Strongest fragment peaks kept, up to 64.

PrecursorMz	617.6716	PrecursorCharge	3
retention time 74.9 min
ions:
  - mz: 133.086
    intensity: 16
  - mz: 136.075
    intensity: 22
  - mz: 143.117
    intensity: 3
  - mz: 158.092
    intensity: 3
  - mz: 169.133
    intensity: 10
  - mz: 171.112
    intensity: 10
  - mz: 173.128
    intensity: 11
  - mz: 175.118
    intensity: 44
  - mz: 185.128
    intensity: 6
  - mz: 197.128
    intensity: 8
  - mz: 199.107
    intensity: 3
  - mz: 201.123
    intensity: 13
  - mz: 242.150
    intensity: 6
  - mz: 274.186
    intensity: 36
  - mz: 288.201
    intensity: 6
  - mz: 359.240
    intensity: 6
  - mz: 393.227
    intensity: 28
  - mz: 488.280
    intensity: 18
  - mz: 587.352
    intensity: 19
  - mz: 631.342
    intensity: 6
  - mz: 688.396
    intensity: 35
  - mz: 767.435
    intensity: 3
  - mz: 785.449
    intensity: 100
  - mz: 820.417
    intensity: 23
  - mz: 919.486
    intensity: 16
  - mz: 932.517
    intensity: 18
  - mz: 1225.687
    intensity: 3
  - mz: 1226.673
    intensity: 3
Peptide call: VKETAFSGVFPTVEALR, confident, 99%
PTMs: none | Error: -0.4 ppm | Matched intensity: 77% | Backbone bonds with an ion: 9 of 16 | Neutral mass: 1849.993 Da | Stretches of unproven order: V1-G8
Fragment ions: y7 at 785.449; y1 at 175.118; y6 at 688.396; y7^2 at 393.227; b8 at 820.417; y5 at 587.352; y4 at 488.280; y8 at 932.517; b9 at 919.486; internal-TV at 201.123; internal-TV-CO at 173.128; internal-PT-CO at 171.112; internal-AL at 185.128; y3 at 359.240; y2 at 288.201; internal-PT at 199.107; y7-H2O at 767.435; y1-NH3 at 158.092

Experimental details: Ancient dental calculus from individuals at archaeological sites in the Eastern Eurasian steppe was analysed by shotgun proteomics to detect dietary milk proteins. The aim was to date the onset of ruminant and horse dairying across about 5000 years. Recorded for this sample: organism: Homo sapiens (ancient); material: dental calculus; extract: demineralized, SP3 protein extraction. The proteins underwent trypsin digestion. The instrument used was Q Exactive.